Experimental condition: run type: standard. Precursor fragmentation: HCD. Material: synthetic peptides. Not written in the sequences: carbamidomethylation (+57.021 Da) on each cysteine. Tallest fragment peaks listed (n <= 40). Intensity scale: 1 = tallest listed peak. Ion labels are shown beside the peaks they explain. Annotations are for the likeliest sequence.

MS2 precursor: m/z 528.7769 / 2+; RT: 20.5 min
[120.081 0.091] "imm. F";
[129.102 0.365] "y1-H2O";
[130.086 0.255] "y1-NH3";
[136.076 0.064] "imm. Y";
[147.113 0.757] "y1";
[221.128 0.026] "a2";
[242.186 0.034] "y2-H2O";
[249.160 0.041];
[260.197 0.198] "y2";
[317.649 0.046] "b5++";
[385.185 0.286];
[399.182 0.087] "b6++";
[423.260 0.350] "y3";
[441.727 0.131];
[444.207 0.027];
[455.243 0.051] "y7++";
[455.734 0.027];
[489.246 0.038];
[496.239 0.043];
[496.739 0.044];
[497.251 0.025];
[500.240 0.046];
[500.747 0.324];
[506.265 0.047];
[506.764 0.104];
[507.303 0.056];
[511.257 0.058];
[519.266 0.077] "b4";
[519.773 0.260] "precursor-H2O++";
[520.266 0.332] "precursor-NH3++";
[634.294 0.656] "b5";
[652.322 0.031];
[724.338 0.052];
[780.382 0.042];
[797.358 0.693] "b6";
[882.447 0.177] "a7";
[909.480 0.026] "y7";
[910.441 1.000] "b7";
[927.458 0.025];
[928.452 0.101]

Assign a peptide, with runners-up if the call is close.
* FTRNDYLK (0.99)